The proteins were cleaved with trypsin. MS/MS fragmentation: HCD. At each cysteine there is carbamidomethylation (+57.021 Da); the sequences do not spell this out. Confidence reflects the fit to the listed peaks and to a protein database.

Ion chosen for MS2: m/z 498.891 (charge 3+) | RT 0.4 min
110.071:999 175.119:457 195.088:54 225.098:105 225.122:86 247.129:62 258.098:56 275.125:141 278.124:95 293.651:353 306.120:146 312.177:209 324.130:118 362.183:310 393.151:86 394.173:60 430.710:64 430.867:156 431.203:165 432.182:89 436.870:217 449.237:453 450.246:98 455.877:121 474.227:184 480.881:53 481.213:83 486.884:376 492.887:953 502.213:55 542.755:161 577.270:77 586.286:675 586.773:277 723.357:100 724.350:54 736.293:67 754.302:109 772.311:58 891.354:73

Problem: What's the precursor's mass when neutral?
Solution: A neutral mass of 1493.651 Da follows from (m/z − 1.00728) × 3.

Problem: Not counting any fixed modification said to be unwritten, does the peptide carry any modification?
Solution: No.

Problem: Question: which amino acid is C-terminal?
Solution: Arginine, symbol R.

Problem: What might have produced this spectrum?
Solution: EGHSHSHHHHHR
Confidence in the match: confident
Alternatives: none close

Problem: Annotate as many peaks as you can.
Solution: {"110.071": "imm H", "492.887": "precursor-H2O^3+", "175.119": "y(1)", "449.237": "y(3)", "293.651": "y(4)^2+", "362.183": "y(5)^2+", "436.870": "y(10)^3+", "312.177": "y(2)", "474.227": "y(7)^2+", "542.755": "y(8)^2+", "306.120": "b(3)-H2O", "275.125": "internal HH", "455.877": "y(11)^3+", "324.130": "b(3)", "754.302": "b(7)-H2O", "225.098": "internal HS", "723.357": "y(5)", "393.151": "b(4)-H2O", "225.122": "y(3)^2+", "577.270": "y(9)-H2O^2+", "891.354": "b(8)-H2O", "430.710": "y(6)^2+", "247.129": "internal HH-CO", "772.311": "b(7)", "195.088": "internal GH"}